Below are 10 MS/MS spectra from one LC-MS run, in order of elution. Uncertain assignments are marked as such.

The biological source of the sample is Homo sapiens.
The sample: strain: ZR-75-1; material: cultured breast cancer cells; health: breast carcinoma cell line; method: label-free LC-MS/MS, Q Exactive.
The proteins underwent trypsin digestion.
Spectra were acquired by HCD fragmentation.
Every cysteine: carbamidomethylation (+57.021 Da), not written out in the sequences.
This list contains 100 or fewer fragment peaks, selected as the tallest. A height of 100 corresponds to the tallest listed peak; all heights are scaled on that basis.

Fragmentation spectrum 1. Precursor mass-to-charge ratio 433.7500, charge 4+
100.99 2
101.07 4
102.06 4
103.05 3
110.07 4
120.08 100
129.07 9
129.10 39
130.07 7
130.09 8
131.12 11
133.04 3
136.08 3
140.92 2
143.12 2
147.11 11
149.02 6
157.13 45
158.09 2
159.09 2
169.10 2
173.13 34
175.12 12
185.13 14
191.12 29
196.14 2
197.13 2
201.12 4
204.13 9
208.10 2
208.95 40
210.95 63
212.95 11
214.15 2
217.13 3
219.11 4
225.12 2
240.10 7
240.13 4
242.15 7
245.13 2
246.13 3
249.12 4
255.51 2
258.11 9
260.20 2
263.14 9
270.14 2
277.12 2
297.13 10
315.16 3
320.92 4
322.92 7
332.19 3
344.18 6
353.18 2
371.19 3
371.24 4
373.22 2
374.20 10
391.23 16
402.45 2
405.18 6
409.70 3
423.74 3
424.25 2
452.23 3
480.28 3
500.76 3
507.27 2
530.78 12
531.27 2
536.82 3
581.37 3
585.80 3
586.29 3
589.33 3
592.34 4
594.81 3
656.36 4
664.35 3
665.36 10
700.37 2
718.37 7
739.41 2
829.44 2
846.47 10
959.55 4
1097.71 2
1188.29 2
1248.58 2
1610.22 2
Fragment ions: 147.11 y1 +K, 204.13 y2 +G, 332.19 y3 +Q, 589.33 y5 +KE, 718.37 y6 +E, 846.47 y7 +K, 423.74 y7 2+, 959.55 y8 +L, 480.28 y8 2+, 536.82 y9 2+ +L, 185.13 b2 +AL, 129.10 y1-H2O, 130.09 y1-NH3, 315.16 y3-NH3, 700.37 y6-H2O, 829.44 y7-NH3, 592.34 y10-NH3 2+, 656.36 y11-H2O 2+, 157.13 a2, 353.18 int. EQL-H2O, 371.19 int. EQL, 405.18 int. FEQ, 101.07 immonium Q, 102.06 immonium E, 120.08 immonium F
Suggested sequence: ALAFEQLLKEKEQGK [high, 90%]

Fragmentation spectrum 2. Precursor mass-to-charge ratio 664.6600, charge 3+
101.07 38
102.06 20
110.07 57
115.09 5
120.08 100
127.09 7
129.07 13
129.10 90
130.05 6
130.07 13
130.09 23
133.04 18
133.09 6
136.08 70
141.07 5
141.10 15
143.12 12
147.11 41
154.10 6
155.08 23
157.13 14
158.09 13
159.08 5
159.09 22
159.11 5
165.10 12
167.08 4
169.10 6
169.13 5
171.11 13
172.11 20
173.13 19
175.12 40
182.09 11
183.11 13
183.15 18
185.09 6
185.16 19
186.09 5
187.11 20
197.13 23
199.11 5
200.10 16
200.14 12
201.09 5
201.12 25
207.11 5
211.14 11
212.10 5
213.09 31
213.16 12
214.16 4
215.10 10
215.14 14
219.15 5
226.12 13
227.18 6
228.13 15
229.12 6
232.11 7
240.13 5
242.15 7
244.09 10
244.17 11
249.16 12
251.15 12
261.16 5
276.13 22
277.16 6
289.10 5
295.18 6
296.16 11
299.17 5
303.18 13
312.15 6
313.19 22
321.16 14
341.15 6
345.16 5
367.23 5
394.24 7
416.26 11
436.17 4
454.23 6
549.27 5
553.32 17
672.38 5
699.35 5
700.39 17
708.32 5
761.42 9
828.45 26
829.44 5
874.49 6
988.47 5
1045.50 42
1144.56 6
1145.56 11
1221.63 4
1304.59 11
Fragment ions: 175.12 y1 +R, 303.18 y2 +Q, 416.26 y3 +L, 553.32 y4 +H, 277.16 y4 2+, 700.39 y5 +F, 828.45 y7 +GA, 988.47 y8 +C, 1045.50 y9 +G, 1144.56 y10 +V, 1304.59 y11 +C, 200.10 b2 +QA, 313.19 b3 +L, 158.09 y1-NH3, 182.09 b2-H2O, 295.18 b3-H2O, 296.16 b3-NH3, 394.24 b4-H2O, 101.07 a1, 172.11 a2, 276.13 int. GAF, 289.10 int. CGA, 110.07 immonium H, 120.08 immonium F, 133.04 immonium C(cam)
Suggested sequence: QALVFQ[Deamidated]CVGCGAFHLQR [low, 50%] or QALVFQCVGCGAFHLQR as its M+1 isotope [low, 45%]

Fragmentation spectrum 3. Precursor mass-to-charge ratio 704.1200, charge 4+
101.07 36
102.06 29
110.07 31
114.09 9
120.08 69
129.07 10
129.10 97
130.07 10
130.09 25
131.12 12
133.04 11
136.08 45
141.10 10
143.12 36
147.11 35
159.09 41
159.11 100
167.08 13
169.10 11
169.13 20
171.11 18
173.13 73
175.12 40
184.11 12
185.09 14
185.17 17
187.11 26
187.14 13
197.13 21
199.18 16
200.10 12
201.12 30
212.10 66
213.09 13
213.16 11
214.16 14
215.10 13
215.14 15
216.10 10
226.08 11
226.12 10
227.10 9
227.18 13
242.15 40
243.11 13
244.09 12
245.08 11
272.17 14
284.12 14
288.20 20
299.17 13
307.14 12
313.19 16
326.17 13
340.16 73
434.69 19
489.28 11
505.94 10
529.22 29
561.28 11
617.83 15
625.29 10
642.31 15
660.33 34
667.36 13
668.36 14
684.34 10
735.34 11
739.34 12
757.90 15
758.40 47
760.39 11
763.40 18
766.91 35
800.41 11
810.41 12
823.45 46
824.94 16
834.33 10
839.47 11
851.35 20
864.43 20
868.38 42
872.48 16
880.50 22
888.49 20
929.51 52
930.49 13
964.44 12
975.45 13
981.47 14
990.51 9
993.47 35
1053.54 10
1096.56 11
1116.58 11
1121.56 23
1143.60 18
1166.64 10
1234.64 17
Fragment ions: 147.11 y1 +K, 864.43 y7, 993.47 y8 +E, 1121.56 y9 +K, 561.28 y9 2+, 1234.64 y10 +L, 617.83 y10 2+, 667.36 y11 2+ +V, 766.91 y13 2+ +QA, 823.45 y14 2+ +L, 187.11 b2 +SV, 129.10 y1-H2O, 130.09 y1-NH3, 975.45 y8-H2O, 757.90 y13-H2O 2+, 758.40 y13-NH3 2+, 169.10 b2-H2O, 159.11 a2, 299.17 int. QAV, 313.19 int. LQA, 340.16 int. PNQ, 529.22 int. PSTNE, 642.31 int. PSTNEI, 101.07 immonium Q, 102.06 immonium E, 133.04 immonium C(cam)
Suggested sequence: SVPNQPSTNEILQAVLKECSKENVK as its M+1 isotope [high, 90%]

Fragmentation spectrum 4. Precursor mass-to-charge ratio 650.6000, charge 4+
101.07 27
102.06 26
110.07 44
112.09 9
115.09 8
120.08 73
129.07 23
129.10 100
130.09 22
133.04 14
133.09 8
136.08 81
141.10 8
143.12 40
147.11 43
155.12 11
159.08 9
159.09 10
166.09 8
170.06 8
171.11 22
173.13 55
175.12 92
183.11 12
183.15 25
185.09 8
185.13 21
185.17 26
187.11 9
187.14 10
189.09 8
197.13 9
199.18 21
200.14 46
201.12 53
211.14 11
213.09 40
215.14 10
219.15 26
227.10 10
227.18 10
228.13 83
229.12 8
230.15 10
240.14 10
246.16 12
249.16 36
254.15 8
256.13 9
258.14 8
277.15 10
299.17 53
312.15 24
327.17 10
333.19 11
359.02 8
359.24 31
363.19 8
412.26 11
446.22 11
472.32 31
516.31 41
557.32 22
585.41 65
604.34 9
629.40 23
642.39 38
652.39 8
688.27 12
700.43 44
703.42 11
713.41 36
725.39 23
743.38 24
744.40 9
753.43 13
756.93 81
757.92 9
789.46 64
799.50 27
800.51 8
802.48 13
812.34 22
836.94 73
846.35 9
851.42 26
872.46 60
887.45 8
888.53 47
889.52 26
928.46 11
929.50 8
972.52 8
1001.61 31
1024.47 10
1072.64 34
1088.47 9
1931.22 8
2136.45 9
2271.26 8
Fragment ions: 175.12 y1 +R, 246.16 y2 +A, 359.24 y3 +L, 472.32 y4 +L, 585.41 y5 +L, 700.43 y6 +D, 799.50 y7 +V, 713.41 y13 2+, 756.93 y14 2+ +S, 836.94 y15 2+ +C, 872.46 y16 2+ +A, 972.52 y18 2+ +SL, 230.15 b2 +TK, 446.22 b4 +DT, 743.38 b7 +PLS, 851.42 b16 2+, 327.17 b3-H2O, 725.39 b7-H2O, 363.19 b7-H2O 2+, 101.07 immonium Q, 102.06 immonium E, 112.09 immonium R-NH3, 133.04 immonium C(cam)
Suggested sequence: TKDTPLSLACSGGRQEVVDLLLAR [very high, 99%]

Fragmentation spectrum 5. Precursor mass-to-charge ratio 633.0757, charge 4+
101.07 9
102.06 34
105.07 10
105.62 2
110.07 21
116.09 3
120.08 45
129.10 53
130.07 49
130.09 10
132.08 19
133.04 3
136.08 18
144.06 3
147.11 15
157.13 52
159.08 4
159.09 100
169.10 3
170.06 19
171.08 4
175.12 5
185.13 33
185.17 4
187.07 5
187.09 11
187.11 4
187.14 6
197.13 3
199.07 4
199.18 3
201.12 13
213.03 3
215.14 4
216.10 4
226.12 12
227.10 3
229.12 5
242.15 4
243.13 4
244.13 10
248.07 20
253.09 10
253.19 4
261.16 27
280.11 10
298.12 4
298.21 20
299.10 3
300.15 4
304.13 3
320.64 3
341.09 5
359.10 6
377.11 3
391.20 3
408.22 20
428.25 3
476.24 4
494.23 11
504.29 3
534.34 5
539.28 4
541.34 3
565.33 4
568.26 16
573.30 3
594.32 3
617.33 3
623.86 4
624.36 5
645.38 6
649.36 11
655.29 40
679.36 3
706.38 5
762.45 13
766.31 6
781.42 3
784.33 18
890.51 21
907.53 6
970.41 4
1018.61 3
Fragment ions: 147.11 y1 +K, 261.16 y2 +N, 408.22 y3 +F, 568.26 y4 +C, 655.29 y5 +S, 784.33 y6 +E, 970.41 y7 +W, 185.13 b2 +AL, 298.21 b3 +L, 534.34 b5 +VH, 649.36 b6 +D, 762.45 b7 +L, 890.51 b8 +Q, 1018.61 b9 +K, 623.86 b11 2+ +LD, 129.10 y1-H2O, 130.09 y1-NH3, 244.13 y2-NH3, 391.20 y3-NH3, 766.31 y6-H2O, 157.13 a2, 187.07 int. DA, 201.12 int. DL-CO, 215.14 int. LE-CO, 229.12 int. DL, 242.15 int. LQ, 243.13 int. LE, 248.07 int. SC, 253.09 int. HD, 300.15 int. LDA, 359.10 int. ESC-H2O, 377.11 int. ESC, 428.25 int. KLDA, 494.23 int. HDLQ, 101.07 immonium Q, 102.06 immonium E, 110.07 immonium H, 120.08 immonium F, 133.04 immonium C(cam), 159.09 immonium W, 624.36 b11 2+ iso1
Suggested sequence: ALLVHDLQKLDALEWESCFNK [very high, 99%]

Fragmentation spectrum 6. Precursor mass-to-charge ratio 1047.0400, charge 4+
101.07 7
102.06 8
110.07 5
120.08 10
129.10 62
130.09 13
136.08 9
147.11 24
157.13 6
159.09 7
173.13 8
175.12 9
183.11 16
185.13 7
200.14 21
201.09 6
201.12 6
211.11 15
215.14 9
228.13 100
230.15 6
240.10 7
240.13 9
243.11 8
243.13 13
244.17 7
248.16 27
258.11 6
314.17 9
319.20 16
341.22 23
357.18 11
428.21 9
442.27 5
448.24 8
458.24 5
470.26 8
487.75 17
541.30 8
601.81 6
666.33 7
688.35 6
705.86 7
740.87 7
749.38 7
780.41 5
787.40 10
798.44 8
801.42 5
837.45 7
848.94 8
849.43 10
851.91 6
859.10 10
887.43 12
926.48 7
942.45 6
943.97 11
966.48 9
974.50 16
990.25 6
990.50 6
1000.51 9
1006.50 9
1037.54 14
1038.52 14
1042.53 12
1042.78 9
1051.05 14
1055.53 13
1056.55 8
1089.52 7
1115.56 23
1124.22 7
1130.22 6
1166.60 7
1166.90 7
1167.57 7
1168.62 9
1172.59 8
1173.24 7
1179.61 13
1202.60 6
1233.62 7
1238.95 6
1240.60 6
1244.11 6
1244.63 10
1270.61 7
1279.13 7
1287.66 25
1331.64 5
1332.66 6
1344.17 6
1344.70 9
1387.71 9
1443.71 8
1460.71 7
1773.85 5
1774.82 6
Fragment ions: 147.11 y1 +K, 248.16 y2 +T, 319.20 y3 +A, 448.24 y4 +E, 974.50 y8, 487.75 y8 2+, 1089.52 y9 +D, 1202.60 y10 +L, 601.81 y10 2+, 1331.64 y11 +E, 666.33 y11 2+, 1460.71 y12 +E, 787.40 y13 2+ +I, 851.91 y14 2+ +E, 1773.85 y15 +A, 887.43 y15 2+, 943.97 y16 2+ +I, 1000.51 y17 2+ +L, 1051.05 y18 2+ +T, 1115.56 y19 2+ +E, 1179.61 y20 2+ +K, 1244.11 y21 2+ +E, 1287.66 y22 2+ +S, 1344.17 y23 2+ +I, 1387.71 y24 2+ +S, 1172.59 y30 3+, 1238.95 y32 3+ +AK, 228.13 b2 +LN, 341.22 b3 +L, 470.26 b4 +E, 541.30 b5 +A, 798.44 b7 +KE, 926.48 b8 +Q, 1055.53 b9 +E, 1168.62 b10 +L, 705.86 b12 2+ +NQ, 749.38 b13 2+ +S, 849.43 b15 2+ +IS, 1042.53 b18 2+ +EKE, 129.10 y1-H2O, 130.09 y1-NH3, 230.15 y2-H2O, 1279.13 y22-NH3 2+, 211.11 b2-NH3, 780.41 b7-H2O, 1037.54 b9-H2O, 1038.52 b9-NH3, 740.87 b13-NH3 2+, 200.14 a2, 442.27 a4, 157.13 int. IA-CO, 173.13 int. SI-CO, 183.11 int. SI-H2O, 185.13 int. IA, 201.09 int. EA, 201.12 int. SI, 215.14 int. TL, 240.10 int. EQ-H2O, 243.11 int. NQ, 243.13 int. LE, 258.11 int. EQ, 314.17 int. LEA, 357.18 int. NLE, 428.21 int. NLEA, 101.07 immonium Q, 102.06 immonium E
Suggested sequence: LNLEAKEQELNQSISEKETLIAEIEELDRQNQEATK as its M+1 isotope [high, 90%]

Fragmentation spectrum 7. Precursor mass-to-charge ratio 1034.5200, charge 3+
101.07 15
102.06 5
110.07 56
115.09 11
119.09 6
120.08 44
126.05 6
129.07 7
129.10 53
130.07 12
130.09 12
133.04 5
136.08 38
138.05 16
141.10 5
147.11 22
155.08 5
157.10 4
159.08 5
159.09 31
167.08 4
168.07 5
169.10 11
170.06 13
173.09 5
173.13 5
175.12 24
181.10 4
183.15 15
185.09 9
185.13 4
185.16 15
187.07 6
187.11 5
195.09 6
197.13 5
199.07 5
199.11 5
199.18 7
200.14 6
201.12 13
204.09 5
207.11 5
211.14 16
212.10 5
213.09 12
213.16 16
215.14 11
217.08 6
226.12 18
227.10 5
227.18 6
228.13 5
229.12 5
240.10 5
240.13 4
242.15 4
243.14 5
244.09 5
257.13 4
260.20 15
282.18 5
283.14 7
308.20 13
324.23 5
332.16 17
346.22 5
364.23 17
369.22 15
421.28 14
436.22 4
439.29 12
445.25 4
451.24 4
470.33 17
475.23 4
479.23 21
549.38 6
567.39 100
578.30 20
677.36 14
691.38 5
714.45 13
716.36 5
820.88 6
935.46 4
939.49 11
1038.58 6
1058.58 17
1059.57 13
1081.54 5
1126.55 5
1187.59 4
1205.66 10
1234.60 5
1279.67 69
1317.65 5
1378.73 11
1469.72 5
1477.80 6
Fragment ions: 147.11 y1 +K, 260.20 y2 +L, 470.33 y4 +PL, 567.39 y5 +P, 714.45 y6 +F, 1058.58 y9 +SEQ, 1205.66 y10 +F, 227.18 b2 +IL, 364.23 b3 +H, 939.49 b8, 1038.58 b9 +V, 820.88 b14 2+, 129.10 y1-H2O, 130.09 y1-NH3, 346.22 b3-H2O, 1469.72 b25-NH3 2+, 199.18 a2, 308.20 int. PPL, 324.23 int. PLL, 421.28 int. PPLL, 101.07 immonium Q, 102.06 immonium E, 110.07 immonium H, 120.08 immonium F, 159.09 immonium W
Suggested sequence: ILHGFKDQVGEDN[Deamidated]WQQFSEQFPPLLK [low, 60%] or ILHGFKDQVGEDNWQQFSEQFPPLLK as its M+1 isotope [very low, 10%] or ILHGFKDQVGEDNWQ[Deamidated]QFSEQFPPLLK [very low, 5%] or ILHGFKDQVGEDNWQQ[Deamidated]FSEQFPPLLK [very low, 5%]

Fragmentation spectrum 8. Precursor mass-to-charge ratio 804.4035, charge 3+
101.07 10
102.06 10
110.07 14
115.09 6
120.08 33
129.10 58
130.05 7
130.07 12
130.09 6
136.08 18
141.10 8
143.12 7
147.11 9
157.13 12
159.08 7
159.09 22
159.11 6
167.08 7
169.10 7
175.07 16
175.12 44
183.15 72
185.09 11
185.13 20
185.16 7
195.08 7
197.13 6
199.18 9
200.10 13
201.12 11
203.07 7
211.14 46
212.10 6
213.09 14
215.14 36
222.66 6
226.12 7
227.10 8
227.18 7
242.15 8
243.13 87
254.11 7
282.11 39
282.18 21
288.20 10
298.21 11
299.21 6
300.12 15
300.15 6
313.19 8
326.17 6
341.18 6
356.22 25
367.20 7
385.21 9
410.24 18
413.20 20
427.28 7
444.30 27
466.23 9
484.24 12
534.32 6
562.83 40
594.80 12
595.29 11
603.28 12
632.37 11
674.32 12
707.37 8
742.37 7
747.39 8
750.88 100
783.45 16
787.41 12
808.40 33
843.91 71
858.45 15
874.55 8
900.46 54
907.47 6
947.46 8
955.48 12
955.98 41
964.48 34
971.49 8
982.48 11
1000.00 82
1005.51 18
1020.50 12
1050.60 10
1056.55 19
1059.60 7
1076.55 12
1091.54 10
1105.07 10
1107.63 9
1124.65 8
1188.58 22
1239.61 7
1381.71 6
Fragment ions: 175.12 y1 +R, 288.20 y2 +L, 444.30 y3 +R, 222.66 y3 2+, 534.32 y10 2+, 1124.65 y11 +G, 562.83 y11 2+, 707.37 y13 2+ +CE, 750.88 y14 2+ +S, 808.40 y15 2+ +D, 843.91 y16 2+ +A, 900.46 y17 2+ +L, 964.48 y18 2+ +Q, 1000.00 y19 2+ +A, 1056.55 y20 2+ +L, 1105.07 y21 2+ +P, 203.07 b2 +DS, 300.12 b3 +P, 413.20 b4 +L, 484.24 b5 +A, 427.28 y3-NH3, 783.45 y7-NH3, 1050.60 y10-NH3, 1107.63 y11-NH3, 742.37 y14-NH3 2+, 955.48 y18-H2O 2+, 955.98 y18-NH3 2+, 282.11 b3-H2O, 466.23 b5-H2O, 175.07 a2, 385.21 a4, 157.13 int. LA-CO, 167.08 int. SP-H2O, 183.15 int. PL-CO, 185.09 int. SP, 185.13 int. LA, 200.10 int. AQ, 211.14 int. PL, 212.10 int. GPG, 242.15 int. QL, 282.18 int. PLA, 300.15 int. LAD, 313.19 int. LAQ, 410.24 int. PLAQ, 101.07 immonium Q, 102.06 immonium E
Suggested sequence: DSPLAQLADSCEGPGLGALDRLR [very high, 99%]

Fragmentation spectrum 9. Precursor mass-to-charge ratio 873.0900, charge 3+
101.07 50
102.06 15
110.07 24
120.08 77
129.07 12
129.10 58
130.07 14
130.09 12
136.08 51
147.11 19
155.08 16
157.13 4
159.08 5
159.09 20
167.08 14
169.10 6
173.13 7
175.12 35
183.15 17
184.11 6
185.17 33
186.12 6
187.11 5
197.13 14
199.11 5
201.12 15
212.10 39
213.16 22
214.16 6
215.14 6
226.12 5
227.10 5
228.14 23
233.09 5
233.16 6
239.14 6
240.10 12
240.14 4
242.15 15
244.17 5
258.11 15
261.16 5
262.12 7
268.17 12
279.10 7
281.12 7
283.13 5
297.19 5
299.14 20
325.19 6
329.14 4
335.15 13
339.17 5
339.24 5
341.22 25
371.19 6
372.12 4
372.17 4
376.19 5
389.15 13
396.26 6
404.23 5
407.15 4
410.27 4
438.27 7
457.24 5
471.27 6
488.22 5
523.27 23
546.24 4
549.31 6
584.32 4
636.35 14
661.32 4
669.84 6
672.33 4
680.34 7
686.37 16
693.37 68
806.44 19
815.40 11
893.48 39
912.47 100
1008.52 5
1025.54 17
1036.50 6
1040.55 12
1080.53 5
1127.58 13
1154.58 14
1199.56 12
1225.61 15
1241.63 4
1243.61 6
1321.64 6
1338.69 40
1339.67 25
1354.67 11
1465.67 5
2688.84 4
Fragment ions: 175.12 y1 +R, 376.19 y3 +NS, 523.27 y4 +F, 636.35 y5 +I, 693.37 y6 +G, 806.44 y7 +L, 893.48 y8 +S, 1040.55 y9 +F, 1127.58 y10 +S, 1241.63 y11 +N, 1338.69 y12 +P, 669.84 y12 2+, 1321.64 y12-NH3, 661.32 y12-NH3 2+, 262.12 int. FGG, 281.12 int. PNS-H2O, 299.14 int. PNS, 325.19 int. VQP, 389.15 int. QME, 488.22 int. VQME, 101.07 immonium Q, 102.06 immonium E, 120.08 immonium F
Suggested sequence: SSFGGVQMEQVQPNSFSLGIFNSR as its M+1 isotope [high, 90%]

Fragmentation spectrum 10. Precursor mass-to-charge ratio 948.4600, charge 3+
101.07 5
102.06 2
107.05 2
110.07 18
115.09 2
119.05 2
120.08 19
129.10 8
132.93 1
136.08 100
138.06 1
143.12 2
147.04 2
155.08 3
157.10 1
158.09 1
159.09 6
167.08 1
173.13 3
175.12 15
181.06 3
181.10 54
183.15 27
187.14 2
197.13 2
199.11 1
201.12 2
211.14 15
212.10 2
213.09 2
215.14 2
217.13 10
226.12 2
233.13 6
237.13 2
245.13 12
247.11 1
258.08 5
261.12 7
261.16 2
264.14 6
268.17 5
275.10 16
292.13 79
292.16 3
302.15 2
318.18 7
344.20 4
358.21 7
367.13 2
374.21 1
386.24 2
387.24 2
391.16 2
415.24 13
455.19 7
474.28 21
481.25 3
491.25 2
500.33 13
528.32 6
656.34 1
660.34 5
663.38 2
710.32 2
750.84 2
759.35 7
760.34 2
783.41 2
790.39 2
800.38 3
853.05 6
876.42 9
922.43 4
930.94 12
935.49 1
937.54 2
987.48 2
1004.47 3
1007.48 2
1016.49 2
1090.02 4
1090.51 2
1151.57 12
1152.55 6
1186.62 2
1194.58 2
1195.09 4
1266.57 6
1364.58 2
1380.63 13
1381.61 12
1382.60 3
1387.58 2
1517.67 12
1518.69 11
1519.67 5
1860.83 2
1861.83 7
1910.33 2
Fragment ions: 175.12 y1 +R, 474.28 y3 +WL, 660.34 y5 +AD, 876.42 y7 +SE, 1004.47 y8 +Q, 1151.57 y9 +F, 1266.57 y10 +D, 1380.63 y11 +N, 1517.67 y12 +H, 759.35 y12 2+, 930.94 y15 2+ +PFV, 987.48 y16 2+ +L, 1194.58 y20 2+, 292.13 b2 +YQ, 455.19 b3 +Y, 158.09 y1-NH3, 750.84 y12-NH3 2+, 800.38 y13-NH3 2+, 922.43 y15-NH3 2+, 1007.48 y17-NH3 2+, 275.10 b2-NH3, 264.14 a2, 183.15 int. PL-CO, 211.14 int. PL, 217.13 int. PF-CO, 233.13 int. YP-CO, 237.13 int. VH, 245.13 int. PF, 261.12 int. YP, 261.16 int. LF, 268.17 int. GLP, 318.18 int. LFG, 344.20 int. PFV, 358.21 int. PLF, 367.13 int. HND, 374.21 int. YPL, 391.16 int. DFQ, 415.24 int. PLFG, 481.25 int. PFVH, 528.32 int. PLFGL, 710.32 int. PFVHND, 101.07 immonium Q, 102.06 immonium E, 110.07 immonium H, 120.08 immonium F, 136.08 immonium Y, 159.09 immonium W
Suggested sequence: YQYPLFGLPFVHNDFQSEADWLR as its M+1 isotope [high, 90%]